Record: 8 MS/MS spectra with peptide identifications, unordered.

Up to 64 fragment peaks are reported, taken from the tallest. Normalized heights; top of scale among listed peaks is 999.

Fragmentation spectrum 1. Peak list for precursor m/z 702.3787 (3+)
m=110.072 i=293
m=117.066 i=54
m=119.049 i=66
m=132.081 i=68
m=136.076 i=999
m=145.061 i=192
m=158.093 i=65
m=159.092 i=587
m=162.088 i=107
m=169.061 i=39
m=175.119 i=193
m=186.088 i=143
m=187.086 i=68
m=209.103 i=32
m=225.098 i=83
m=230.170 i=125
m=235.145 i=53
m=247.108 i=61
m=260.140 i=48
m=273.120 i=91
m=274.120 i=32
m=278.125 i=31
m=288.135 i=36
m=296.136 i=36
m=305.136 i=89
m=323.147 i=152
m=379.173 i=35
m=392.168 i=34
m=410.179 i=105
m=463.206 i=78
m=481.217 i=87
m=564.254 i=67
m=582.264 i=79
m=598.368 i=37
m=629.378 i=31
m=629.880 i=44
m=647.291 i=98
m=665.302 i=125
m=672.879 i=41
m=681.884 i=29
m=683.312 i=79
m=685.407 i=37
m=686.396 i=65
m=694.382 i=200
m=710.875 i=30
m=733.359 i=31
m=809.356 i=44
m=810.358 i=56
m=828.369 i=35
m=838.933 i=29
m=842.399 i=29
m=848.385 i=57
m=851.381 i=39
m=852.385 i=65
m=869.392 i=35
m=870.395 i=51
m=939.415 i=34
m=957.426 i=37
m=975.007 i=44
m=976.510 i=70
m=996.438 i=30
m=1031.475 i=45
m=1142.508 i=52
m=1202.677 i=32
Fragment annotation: y(1) +R (175.119), y(6) (686.396), y(9) 2+ +VK(tmt)D (629.378), b(5) (733.359), b(6) +D (848.385), y(1)-NH3 (158.093), tag ion (230.170), y(9) 2+ isotope (629.880)
Match: (tmt)-STAEDDVK(tmt)DQQAIAR - 0.90
Calculated monoisotopic mass: 2104.1166 Da; Mass error: -1.1 ppm; Share of listed intensity explained: 10%; Protein: LD23647p (Dmel\CG5787, Q9VK59); Location: 899-913; Protein's organism: Drosophila melanogaster; Order not shown by the fragments: S1-D5, V7-D9, Q10-A14

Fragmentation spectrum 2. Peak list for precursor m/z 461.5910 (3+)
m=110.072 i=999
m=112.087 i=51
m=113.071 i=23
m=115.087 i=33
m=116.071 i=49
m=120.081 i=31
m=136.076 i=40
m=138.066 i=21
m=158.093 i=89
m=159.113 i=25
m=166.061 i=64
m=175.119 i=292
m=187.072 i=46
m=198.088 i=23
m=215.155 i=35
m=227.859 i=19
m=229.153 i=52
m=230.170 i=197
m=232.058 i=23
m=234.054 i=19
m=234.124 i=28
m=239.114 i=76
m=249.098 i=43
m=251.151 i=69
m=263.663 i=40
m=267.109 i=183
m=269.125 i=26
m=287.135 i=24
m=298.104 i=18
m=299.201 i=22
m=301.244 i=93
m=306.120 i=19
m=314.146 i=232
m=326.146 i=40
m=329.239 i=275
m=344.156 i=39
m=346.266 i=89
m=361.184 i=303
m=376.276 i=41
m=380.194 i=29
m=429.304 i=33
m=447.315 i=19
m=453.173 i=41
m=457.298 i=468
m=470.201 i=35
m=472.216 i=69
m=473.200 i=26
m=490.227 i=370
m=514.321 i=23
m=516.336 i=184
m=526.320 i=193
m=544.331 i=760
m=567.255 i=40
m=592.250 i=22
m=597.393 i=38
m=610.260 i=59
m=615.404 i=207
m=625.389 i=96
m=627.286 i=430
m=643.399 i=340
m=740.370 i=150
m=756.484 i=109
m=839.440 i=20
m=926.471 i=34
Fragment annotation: y(1) +R (175.119), y(3) +GE (361.184), y(4) +E (490.227), y(5) +H (627.286), y(5) 2+ (314.146), y(6) +I (740.370), y(7) +V (839.440), y(8) +S (926.471), b(1) +(tmt)-V (329.239), b(2) +Q (457.298), b(3) +S (544.331), b(4) +V (643.399), b(5) +I (756.484), y(1)-NH3 (158.093), y(2)-NH3 (287.135), y(3)-NH3 (344.156), y(4)-H2O (472.216), y(4)-NH3 (473.200), y(5)-NH3 (610.260), b(3)-H2O (526.320), b(4)-H2O (625.389), a(1) (301.244), a(2) (429.304), a(3) (516.336), a(4) (615.404), int(EG) (187.072), int(HE-CO) (239.114), int(HE-H2O) (249.098), int(IH) (251.151), int(HE) (267.109), int(IHE) (380.194), int(HEGE) (453.173), immonium H (110.072), immonium R-NH3 (112.087), tag ion (230.170)
Match: (tmt)-VQSVIHEGER - 0.99
Calculated monoisotopic mass: 1381.7517 Da; Mass error: -0.4 ppm; Share of listed intensity explained: 87%; Protein: Karst, isoform E (kst, A8JNJ6); Location: 2884-2893; Protein's organism: Drosophila melanogaster; Order not shown by the fragments: G8-E9

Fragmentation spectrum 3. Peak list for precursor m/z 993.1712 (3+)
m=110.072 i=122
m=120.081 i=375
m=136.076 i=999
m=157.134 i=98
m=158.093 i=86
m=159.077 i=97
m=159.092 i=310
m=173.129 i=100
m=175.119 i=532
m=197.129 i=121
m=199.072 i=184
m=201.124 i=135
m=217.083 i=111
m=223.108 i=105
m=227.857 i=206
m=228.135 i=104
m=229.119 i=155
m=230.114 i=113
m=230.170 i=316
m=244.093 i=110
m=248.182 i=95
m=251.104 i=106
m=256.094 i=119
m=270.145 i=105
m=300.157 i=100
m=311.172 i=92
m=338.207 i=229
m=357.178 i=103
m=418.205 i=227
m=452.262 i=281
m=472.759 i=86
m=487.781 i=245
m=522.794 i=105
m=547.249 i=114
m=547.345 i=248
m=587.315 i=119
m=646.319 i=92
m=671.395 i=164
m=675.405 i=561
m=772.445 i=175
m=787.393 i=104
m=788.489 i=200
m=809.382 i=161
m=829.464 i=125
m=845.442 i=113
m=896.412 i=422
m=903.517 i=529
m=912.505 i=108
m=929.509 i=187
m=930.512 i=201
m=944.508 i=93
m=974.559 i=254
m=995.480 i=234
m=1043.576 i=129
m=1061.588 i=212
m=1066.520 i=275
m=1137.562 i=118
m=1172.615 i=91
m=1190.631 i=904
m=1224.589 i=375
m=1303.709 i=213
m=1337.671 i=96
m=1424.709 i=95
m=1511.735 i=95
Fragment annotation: y(1) +R (175.119), y(3) +NE (418.205), y(4) +E (547.249), y(5) +V (646.319), y(6) +Y (809.382), y(7) +S (896.412), y(8) +V (995.480), y(9) +A (1066.520), y(10) +A (1137.562), y(11) +S (1224.589), y(12) +L (1337.671), y(13) +S (1424.709), y(14) +S (1511.735), b(3) +(tmt)-IGF (547.345), b(4) +Q (675.405), b(5) +L (788.489), b(6) +D (903.517), b(7) +A (974.559), b(8) +S (1061.588), b(9) +E (1190.631), b(10) +I (1303.709), y(1)-NH3 (158.093), b(8)-H2O (1043.576), b(9)-H2O (1172.615), int(AS) (159.077), int(SL-CO) (173.129), int(SE-H2O) (199.072), int(SL) (201.124), int(SE) (217.083), int(YS-CO) (223.108), int(LD) (229.119), int(SAA) (230.114), int(EN) (244.093), int(YS) (251.104), int(LDA) (300.157), int(QLD) (357.178), immonium F (120.081), immonium Y (136.076), tag ion (230.170)
Match: (tmt)-IGFQLDASEIYSSLSAAVSYVENER - 0.99
Calculated monoisotopic mass: 2976.4919 Da; Mass error: -0.1 ppm; Share of listed intensity explained: 72%; Protein: Haloacid dehalogenase-like hydrolase domain-containing protein 2 (15010468, Q9VLM9); Location: 59-83; Protein's organism: Drosophila melanogaster; Order not shown by the fragments: I1-F3, N23-E24

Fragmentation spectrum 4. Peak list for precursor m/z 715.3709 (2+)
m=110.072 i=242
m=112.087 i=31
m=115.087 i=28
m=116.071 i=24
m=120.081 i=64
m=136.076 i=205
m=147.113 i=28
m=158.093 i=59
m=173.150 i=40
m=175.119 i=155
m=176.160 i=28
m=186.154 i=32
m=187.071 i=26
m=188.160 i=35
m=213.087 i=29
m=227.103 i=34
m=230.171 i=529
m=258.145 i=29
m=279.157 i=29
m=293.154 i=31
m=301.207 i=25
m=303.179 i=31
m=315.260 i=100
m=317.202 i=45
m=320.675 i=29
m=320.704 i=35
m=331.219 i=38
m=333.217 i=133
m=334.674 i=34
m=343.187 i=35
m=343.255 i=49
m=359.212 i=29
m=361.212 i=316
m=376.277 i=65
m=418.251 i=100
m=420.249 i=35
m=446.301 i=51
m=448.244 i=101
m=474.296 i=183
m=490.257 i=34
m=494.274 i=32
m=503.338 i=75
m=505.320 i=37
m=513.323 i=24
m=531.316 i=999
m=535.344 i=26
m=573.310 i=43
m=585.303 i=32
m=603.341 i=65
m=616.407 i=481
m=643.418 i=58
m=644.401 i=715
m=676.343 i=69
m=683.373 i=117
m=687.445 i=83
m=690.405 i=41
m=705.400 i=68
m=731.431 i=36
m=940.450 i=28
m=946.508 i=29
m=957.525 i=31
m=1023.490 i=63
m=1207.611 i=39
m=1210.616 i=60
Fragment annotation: y(1) +R (175.119), y(3) +AG (303.179), y(6) +PFE (676.343), y(8) +YT (940.450), b(1) +(tmt)-I (343.255), y(1)-NH3 (158.093), y(9)-CH4SO (1023.490), b(4)-CH4SO (690.405), a(1) (315.260), prec-CH4SO 2+ (683.373), immonium R-NH3 (112.087), immonium F (120.081), immonium Y (136.076), tag ion (230.171)
Match: (tmt)-IM(ox)YTPFEAGR - 0.90
Calculated monoisotopic mass: 1428.7274 Da; Mass error: -0.1 ppm; Share of listed intensity explained: 24%; Protein: Filamin-A (cher, Q9VEN1); Location: 899-908; Protein's organism: Drosophila melanogaster; Order not shown by the fragments: Y3-T4, P5-E7, A8-G9

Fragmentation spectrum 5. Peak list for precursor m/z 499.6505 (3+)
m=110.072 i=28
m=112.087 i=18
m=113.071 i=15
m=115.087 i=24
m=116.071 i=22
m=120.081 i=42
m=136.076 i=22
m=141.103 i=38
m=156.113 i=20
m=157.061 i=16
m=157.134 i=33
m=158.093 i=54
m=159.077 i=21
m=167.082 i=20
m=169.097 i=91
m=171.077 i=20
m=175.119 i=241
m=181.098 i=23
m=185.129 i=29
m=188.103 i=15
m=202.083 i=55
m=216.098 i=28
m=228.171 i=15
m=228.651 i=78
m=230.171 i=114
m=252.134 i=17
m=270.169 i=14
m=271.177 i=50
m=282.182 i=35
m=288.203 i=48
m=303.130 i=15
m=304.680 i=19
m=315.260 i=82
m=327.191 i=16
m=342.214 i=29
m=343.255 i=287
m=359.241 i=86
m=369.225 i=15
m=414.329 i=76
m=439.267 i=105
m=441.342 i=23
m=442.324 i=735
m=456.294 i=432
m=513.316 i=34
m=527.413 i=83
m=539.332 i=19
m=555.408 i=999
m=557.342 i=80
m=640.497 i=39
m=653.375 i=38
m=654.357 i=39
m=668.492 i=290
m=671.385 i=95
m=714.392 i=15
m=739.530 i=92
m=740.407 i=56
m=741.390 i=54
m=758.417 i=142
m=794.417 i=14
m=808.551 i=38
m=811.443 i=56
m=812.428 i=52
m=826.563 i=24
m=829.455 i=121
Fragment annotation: y(1) +R (175.119), y(2) +L (288.203), y(3) +A (359.241), y(4) +P (456.294), y(4) 2+ (228.651), y(5) +T (557.342), y(6) +N (671.385), y(7) +S (758.417), y(8) +A (829.455), b(1) +(tmt)-L (343.255), b(2) +V (442.324), b(3) +L (555.408), b(4) +I (668.492), b(5) +A (739.530), b(6) +S (826.563), y(1)-NH3 (158.093), y(2)-NH3 (271.177), y(3)-NH3 (342.214), y(4)-NH3 (439.267), y(5)-H2O (539.332), y(5)-H2O 2+ (270.169), y(6)-H2O (653.375), y(6)-NH3 (654.357), y(6)-H2O 2+ (327.191), y(7)-H2O (740.407), y(7)-NH3 (741.390), y(8)-H2O (811.443), y(8)-NH3 (812.428), b(6)-H2O (808.551), a(1) (315.260), a(2) (414.329), a(3) (527.413), a(4) (640.497), int(PA-CO) (141.103), int(IA-CO) (157.134), int(AS) (159.077), int(PA) (169.097), int(IA) (185.129), int(NT-CO) (188.103), int(SN) (202.083), int(NT) (216.098), int(PAL) (282.182), int(SNT) (303.130), immonium R-NH3 (112.087), tag ion (230.171)
Match: (tmt)-LVLIASNTPALR - 0.99
Calculated monoisotopic mass: 1495.9289 Da; Mass error: +0.5 ppm; Share of listed intensity explained: 93%; Order not shown by the fragments: none

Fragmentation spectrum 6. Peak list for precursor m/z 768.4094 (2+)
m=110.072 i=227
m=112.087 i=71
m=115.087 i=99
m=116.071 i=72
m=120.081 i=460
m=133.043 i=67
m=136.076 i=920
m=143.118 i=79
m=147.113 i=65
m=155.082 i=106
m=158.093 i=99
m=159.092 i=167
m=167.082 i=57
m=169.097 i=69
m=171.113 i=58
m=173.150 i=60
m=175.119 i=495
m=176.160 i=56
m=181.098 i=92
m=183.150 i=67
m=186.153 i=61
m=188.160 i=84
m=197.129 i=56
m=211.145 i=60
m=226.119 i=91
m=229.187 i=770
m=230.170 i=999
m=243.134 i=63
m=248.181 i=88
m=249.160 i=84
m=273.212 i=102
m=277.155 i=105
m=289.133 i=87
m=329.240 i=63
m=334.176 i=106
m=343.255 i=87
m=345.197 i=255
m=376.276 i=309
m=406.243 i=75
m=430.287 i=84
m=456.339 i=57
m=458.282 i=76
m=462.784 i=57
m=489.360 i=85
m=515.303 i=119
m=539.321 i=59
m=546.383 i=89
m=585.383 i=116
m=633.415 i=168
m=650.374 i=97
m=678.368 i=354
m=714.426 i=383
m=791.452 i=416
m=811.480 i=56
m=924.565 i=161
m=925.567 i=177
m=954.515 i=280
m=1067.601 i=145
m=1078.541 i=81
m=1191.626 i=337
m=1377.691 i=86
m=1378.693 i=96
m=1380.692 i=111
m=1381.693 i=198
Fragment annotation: y(1) +R (175.119), y(8) (1078.541), y(9) +L (1191.626), b(1) +(tmt)-D (345.197), b(2) +L (458.282), b(3) +G (515.303), b(4) +Y (678.368), b(5) +L (791.452), b(6) +Y (954.515), b(7) +L (1067.601), y(1)-NH3 (158.093), y(2)-NH3 (289.133), a(2) (430.287), a(4) (650.374), int(LGY) (334.176), immonium R-NH3 (112.087), immonium Y (136.076), tag ion (230.170)
Match: (tmt)-DLGYLYLYMR - 0.99
Calculated monoisotopic mass: 1534.8057 Da; Mass error: -0.9 ppm; Share of listed intensity explained: 46%; Protein: Ubiquitin carboxyl-terminal hydrolase (Usp5, Q9VZU7); Location: 816-825; Protein's organism: Drosophila melanogaster; Order not shown by the fragments: Y8-M9

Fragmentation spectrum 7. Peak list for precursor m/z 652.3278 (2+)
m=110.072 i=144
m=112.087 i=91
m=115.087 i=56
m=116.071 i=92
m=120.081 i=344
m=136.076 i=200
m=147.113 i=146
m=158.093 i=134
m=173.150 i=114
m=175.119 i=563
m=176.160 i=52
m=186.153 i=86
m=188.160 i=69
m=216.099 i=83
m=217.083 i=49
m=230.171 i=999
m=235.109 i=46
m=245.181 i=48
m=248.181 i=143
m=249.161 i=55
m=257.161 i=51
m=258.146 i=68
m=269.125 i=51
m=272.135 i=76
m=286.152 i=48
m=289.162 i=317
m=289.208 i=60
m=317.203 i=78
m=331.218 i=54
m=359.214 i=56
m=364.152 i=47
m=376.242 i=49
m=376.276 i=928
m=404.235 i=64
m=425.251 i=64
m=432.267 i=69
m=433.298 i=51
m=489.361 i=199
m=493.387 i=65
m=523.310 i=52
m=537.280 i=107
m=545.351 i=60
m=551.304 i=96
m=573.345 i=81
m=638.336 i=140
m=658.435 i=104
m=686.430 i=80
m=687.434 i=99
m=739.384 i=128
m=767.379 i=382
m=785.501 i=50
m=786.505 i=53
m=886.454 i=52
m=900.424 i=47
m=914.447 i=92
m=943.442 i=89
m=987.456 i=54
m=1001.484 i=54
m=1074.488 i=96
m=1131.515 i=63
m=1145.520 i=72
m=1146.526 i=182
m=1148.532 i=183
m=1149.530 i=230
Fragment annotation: y(1) +R (175.119), y(4) +FSQ (537.280), y(7) +FSE (900.424), y(8) +S (987.456), b(1) +(tmt)-S (317.203), b(2) +S (404.235), b(3) +F (551.304), b(4) +S (638.336), b(5) +E (767.379), b(6) +F (914.447), b(7) +S (1001.484), y(1)-NH3 (158.093), y(2)-NH3 (286.152), a(1) (289.208), a(2) (376.242), a(3) (523.310), a(5) (739.384), a(6) (886.454), int(FSE) (364.152), immonium R-NH3 (112.087), immonium F (120.081), tag ion (230.171)
Match: (tmt)-SSFSEFSQR - 0.99
Calculated monoisotopic mass: 1302.6407 Da; Mass error: +0.3 ppm; Share of listed intensity explained: 43%; Order not shown by the fragments: none

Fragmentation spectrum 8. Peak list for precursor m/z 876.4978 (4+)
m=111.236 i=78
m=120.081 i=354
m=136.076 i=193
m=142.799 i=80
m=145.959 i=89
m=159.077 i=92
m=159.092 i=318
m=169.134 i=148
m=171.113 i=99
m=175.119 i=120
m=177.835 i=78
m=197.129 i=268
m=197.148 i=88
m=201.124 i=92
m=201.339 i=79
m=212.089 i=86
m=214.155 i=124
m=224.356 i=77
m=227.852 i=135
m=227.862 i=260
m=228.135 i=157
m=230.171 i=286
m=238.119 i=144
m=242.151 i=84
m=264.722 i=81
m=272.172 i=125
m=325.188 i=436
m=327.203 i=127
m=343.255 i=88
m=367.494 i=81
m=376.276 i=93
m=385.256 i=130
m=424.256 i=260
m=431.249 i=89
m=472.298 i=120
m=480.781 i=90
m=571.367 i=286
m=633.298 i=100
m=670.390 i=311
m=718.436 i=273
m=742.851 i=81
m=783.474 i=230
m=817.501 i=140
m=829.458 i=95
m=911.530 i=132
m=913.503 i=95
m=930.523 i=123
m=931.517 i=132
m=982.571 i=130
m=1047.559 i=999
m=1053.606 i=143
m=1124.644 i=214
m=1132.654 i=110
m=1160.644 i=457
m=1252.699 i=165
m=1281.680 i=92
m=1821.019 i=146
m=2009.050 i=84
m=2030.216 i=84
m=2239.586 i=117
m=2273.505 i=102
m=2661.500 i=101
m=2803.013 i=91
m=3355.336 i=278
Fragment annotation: y(1) +R (175.119), y(2) +P (272.172), y(3) +I (385.256), y(6) +GVE (670.390), y(7) +I (783.474), y(8) +Q (911.530), y(9) +A (982.571), y(10) +A (1053.606), y(11) +A (1124.644), y(12) +Q (1252.699), y(18) (1821.019), b(1) +(tmt)-I (343.255), b(2) +E (472.298), b(3) +V (571.367), b(4) +F (718.436), b(5) +V (817.501), b(7) +DD (1047.559), b(8) +I (1160.644), a(8) (1132.654), int(GT) (159.077), int(PV-CO) (169.134), int(IG) (171.113), int(PV) (197.129), int(TV) (201.124), int(LQ-CO) (214.155), int(VQ) (228.135), int(LQ) (242.151), int(PVQ) (325.188), int(VQV) (327.203), int(PVQV) (424.256), immonium F (120.081), tag ion (230.171)
Match: (tmt)-IEVFVDDIPVQVVPGTTVLQAAAQIGVEIPR - 0.99
Calculated monoisotopic mass: 3501.9650 Da; Mass error: -0.8 ppm; Share of listed intensity explained: 65%; Order not shown by the fragments: P9-V13, P14-L19, G26-E28

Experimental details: In terms of species, the sample is from Drosophila melanogaster. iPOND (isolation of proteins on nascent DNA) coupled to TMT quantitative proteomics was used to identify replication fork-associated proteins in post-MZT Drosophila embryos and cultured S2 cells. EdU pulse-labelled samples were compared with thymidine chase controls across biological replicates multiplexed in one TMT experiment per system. For digestion, trypsin was used. How were the ions fragmented? By HCD.